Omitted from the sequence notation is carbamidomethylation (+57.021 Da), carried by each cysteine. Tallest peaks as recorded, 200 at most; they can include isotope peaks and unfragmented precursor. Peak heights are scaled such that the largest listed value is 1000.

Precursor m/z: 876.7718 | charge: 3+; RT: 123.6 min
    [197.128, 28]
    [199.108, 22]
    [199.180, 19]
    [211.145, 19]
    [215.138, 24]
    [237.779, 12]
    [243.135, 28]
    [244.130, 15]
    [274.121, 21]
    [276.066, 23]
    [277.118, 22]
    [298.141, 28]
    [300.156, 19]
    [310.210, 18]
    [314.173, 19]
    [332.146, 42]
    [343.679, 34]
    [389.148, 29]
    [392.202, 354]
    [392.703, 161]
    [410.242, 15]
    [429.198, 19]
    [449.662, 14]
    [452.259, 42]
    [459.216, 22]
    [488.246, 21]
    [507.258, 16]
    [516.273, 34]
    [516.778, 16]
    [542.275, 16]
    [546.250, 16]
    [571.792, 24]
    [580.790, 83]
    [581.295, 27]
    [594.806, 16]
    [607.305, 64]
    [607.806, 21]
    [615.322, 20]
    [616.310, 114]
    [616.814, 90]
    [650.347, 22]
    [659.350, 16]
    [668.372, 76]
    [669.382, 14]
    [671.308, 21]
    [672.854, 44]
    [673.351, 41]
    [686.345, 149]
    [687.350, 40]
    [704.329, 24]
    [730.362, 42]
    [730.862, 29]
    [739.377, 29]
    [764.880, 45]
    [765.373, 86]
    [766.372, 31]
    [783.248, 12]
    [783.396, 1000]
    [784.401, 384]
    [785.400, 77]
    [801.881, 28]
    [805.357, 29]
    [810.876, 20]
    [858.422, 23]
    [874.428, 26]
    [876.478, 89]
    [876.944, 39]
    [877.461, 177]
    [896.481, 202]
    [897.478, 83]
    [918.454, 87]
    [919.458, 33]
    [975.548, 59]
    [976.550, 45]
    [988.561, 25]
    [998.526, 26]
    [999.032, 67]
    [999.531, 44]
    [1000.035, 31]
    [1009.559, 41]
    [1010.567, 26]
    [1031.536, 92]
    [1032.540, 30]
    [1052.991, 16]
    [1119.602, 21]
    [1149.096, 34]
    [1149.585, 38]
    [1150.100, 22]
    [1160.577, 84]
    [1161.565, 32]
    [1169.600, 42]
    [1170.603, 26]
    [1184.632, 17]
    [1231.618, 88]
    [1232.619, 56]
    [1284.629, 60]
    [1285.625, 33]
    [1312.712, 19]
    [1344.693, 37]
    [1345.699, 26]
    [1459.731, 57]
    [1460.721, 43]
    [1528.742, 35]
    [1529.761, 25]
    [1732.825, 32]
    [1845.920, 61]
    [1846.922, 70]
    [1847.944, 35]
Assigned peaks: 332.15 (y3), 488.25 (y4), 686.35 (y6), 343.68 (y6 2+), 783.40 (y7), 392.20 (y7 2+), 896.48 (y8), 1009.56 (y9), 1169.60 (y10), 1284.63 (y11), 244.13 (b2), 459.22 (b5), 546.25 (b6), 704.33 (b8), 805.36 (b9), 918.45 (b10), 1031.54 (b11), 516.27 (b11 2+), 1160.58 (b12), 580.79 (b12 2+), 1231.62 (b13), 616.31 (b13 2+), 1344.69 (b14), 672.85 (b14 2+), 1459.73 (b15), 730.36 (b15 2+), 1732.83 (b17), 1845.92 (b18), 1149.10 (b22 2+), 765.37 (y7-H2O), 507.26 (b11-H2O 2+), 571.79 (b12-H2O 2+), 607.31 (b13-H2O 2+), 801.88 (b16-NH3 2+), 858.42 (b17-NH3 2+), 197.13 (TL-H2O internal), 199.11 (PT internal), 211.15 (LP internal), 215.14 (TL internal), 243.14 (LE internal), 274.12 (CI internal), 276.07 (DC internal), 300.16 (ALD internal), 314.17 (LEA internal), 389.15 (LDC internal), 429.20 (EALD internal), 452.26 (PPTR internal), 392.70 (y7 2+ isotope), 516.78 (b11 2+ isotope), 581.30 (b12 2+ isotope), 607.81 (b13-H2O 2+ isotope), 616.81 (b13 2+ isotope), 673.35 (b14 2+ isotope), 687.35 (y6 isotope), 730.86 (b15 2+ isotope), 766.37 (y7-H2O isotope), 784.40 (y7 isotope), 785.40 (y7 2nd isotope), 897.48 (y8 isotope), 919.46 (b10 isotope), 1010.57 (y9 isotope), 1032.54 (b11 isotope), 1170.60 (y10 isotope), 1232.62 (b13 isotope), 1285.63 (y11 isotope), 1345.70 (b14 isotope), 1846.92 (b18 isotope)
Sequence: KDGSASGTTLLEALDCILPPTRPTD
Estimated confidence: very high
Chemical formula: C111H186N30O41S
Theoretical neutral mass: 2627.3112 Da
Matched intensity: 78%
Cleavages seen: 17 of 24
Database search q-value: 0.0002
Precursor neutral mass: 2627.294 Da
Termini: one end was not made by the enzyme

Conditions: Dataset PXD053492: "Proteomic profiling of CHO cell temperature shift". Organism: Cricetulus griseus. Sample conditions: strain: CHO-K1 (monoclonal antibody producing); material: cells; medium: SFM-II; treatment: temperature shift to 31 °C. The proteins were cleaved with trypsin. The mass spectrometer used was Orbitrap Eclipse, with HCD as the fragmentation method.